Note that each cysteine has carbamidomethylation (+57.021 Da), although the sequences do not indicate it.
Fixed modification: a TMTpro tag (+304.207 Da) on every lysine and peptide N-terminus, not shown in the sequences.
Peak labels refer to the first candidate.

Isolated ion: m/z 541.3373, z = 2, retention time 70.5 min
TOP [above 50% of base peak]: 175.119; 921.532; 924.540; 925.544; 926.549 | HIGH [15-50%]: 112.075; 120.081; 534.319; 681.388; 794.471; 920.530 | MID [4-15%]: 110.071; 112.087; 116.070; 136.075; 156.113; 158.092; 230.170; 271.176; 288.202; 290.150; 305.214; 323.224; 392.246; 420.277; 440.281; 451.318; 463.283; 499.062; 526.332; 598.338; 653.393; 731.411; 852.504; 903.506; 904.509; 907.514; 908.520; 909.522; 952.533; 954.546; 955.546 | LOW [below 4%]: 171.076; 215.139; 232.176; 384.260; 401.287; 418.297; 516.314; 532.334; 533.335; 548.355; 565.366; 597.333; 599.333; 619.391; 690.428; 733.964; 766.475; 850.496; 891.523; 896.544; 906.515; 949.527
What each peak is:
175.119 y1 +R
288.202 y2 +L
401.287 y3 +L
548.355 y4 +F
619.391 y5 +A
690.428 y6 +A
392.246 b1 +S
463.283 b2 +A
534.319 b3 +A
681.388 b4 +F
794.471 b5 +L
158.092 y1-NH3
271.176 y2-NH3
384.260 y3-NH3
516.314 b3-H2O
653.393 a4
766.475 a5
532.334 prec-H2O²⁺
290.150 AAF internal
112.087 imm R-NH3
120.081 imm F
305.214 tag ion
Assignment: SAAFLLR
P(correct): 99%
Modified residues: only the fixed ones | Precursor mass error: -1.5 ppm | Explained intensity: 35% | Backbone bonds with an ion: 6 of 6 | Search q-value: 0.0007

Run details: Sample species: Homo sapiens. The peptides come from proteins digested with trypsin. The instrument was Orbitrap Exploris 480, and the fragmentation method was HCD.